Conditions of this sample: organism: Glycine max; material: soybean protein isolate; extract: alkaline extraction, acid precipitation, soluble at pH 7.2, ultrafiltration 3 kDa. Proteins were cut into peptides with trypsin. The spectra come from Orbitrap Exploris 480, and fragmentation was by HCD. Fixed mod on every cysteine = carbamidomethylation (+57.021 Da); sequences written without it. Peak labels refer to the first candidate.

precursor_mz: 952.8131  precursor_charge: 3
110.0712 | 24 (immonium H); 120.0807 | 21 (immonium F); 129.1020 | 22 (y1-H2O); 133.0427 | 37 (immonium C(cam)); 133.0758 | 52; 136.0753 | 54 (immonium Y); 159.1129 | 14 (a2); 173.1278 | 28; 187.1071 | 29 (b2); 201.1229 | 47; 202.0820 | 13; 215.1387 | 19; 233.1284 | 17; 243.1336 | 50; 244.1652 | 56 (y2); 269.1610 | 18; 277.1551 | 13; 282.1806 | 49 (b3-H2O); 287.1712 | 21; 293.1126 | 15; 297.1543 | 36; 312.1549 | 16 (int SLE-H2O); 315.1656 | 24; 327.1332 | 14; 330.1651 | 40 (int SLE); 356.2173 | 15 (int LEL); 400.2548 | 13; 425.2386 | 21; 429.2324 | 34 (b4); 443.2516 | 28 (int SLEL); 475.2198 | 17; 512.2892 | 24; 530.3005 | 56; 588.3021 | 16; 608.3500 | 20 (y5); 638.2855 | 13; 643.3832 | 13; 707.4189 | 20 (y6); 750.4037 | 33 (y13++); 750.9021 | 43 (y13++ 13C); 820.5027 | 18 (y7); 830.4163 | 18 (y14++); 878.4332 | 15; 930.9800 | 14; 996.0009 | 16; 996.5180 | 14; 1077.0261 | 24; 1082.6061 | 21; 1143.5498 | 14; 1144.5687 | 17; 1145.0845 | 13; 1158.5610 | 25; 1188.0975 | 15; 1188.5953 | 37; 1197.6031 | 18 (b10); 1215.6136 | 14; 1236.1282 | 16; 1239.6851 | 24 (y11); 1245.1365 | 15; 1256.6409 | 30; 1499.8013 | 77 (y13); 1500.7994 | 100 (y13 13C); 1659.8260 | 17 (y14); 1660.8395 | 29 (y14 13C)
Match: VSLELYYESLCPYSANFIVNHLPK (confidence 90%)
PTMs: only the fixed ones
Formula: C133H198N30O38S
Calculated monoisotopic mass: 2855.4204 Da
Share of listed intensity explained: 50%
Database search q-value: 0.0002
Observed mass: 2855.417 Da
Residues whose order the peaks leave open: V1-S2, L3-E4, L5-L10, P12-Y13, S14-F17, N20-L22, P23-K24